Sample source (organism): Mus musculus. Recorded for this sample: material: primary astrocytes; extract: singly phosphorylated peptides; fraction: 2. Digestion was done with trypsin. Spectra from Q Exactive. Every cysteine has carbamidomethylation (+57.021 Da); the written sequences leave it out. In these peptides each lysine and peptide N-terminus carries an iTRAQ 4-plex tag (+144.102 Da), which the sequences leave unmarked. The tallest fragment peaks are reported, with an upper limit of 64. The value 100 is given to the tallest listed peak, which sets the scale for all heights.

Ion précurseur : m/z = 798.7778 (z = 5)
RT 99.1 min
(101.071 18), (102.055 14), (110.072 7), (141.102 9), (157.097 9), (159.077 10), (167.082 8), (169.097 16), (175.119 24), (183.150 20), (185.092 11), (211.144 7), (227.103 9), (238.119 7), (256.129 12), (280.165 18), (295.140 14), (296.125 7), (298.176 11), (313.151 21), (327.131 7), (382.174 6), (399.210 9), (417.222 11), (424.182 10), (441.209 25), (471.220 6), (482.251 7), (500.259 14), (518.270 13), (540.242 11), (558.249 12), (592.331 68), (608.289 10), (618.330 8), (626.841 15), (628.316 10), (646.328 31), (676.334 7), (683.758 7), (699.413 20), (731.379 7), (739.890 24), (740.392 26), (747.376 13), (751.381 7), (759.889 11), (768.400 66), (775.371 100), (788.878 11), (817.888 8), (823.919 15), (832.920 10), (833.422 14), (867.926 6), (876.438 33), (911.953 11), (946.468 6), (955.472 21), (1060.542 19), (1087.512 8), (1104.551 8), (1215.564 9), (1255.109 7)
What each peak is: 175.119 [y_1] | 699.413 [y_7] | 592.331 [y_12^2] | 788.878 [y_15^2] | 417.222 [b_3] | 518.270 [b_4] | 646.328 [b_5] | 775.371 [b_6] | 1087.512 [b_9] | 1215.564 [b_10] | 626.841 [y_13-H3PO4^2] | 739.890 [y_15-H3PO4^2] | 768.400 [y_16-H3PO4^2] | 832.920 [y_17-H3PO4^2] | 876.438 [y_18-H3PO4^2] | 911.953 [y_19-H3PO4^2] | 955.472 [y_20-H3PO4^2] | 1060.542 [y_22-H3PO4^2] | 1255.109 [y_27-H3PO4^2] | 399.210 [b_3-H2O] | 500.259 [b_4-H2O] | 628.316 [b_5-H2O] | 618.330 [a_5] | 747.376 [a_6] | 141.102 [internal PA-CO] | 157.097 [internal PS-CO] | 159.077 [internal AS] | 167.082 [internal PS-H2O] | 169.097 [internal PA] | 183.150 [internal PL-CO] | 185.092 [internal PS] | 211.144 [internal PL] | 227.103 [internal EP] | 238.119 [internal PAS-H2O] | 256.129 [internal PAS] | 280.165 [internal SPL-H2O] | 295.140 [internal PSQ-H2O] | 298.176 [internal SPL] | 313.151 [internal PSQ] | 441.209 [internal PSQQ] | 471.220 [internal PASSGA] | 101.071 [imm(Q)] | 102.055 [imm(E)] | 740.392 [y_15-H3PO4^2 M+1] | 833.422 [y_17-H3PO4^2 M+1]
Proposed peptide: ANSTQEPSQQPASSGASPLSASEGPES[+79.9663]PGSSRPSVAGLR [90%]
Mods: phosphorylation on S27
Molecular formula: C157[13C]3H262N50[15N]O66P
Calculated monoisotopic mass: 3988.8522 Da
Precursor mass error: +0.1 ppm
Share of listed intensity explained: 84%
Backbone bonds with an ion: 10 of 38
Taxon: Mus musculus